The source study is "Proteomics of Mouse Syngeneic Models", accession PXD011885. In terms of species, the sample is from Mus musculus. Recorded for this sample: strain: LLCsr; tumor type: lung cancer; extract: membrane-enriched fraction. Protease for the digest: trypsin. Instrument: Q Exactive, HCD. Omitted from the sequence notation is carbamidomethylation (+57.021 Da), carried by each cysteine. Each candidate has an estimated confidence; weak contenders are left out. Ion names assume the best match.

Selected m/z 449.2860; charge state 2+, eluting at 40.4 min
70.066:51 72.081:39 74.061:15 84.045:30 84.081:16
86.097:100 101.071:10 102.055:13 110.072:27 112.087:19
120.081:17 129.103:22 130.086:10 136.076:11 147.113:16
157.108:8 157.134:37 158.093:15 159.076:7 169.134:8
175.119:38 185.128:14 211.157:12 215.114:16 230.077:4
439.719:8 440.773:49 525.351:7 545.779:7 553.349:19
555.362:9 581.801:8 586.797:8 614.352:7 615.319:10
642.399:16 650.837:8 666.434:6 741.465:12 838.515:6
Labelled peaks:
  86.097 imm L/I
  70.066 imm P
  440.773 prec-NH3++
  72.081 imm V
  175.119 y1+
  112.087 imm R-NH3
  553.349 b5+
  642.399 y6+
  215.114 y2-NH3+
  158.093 y1-NH3+
  741.465 y7+
  555.362 y5+
  157.108 y1-H2O+
  525.351 a5+
  666.434 b6+
Sequences that fit:
#1 RVSPLIGR (prob. 0.99)
Elemental formula: C39H72N14O10
Mass error: +2.1 ppm
Cleavages seen: 6 of 7
Observed mass: 896.557 Da
Order taken from the database: P4-L5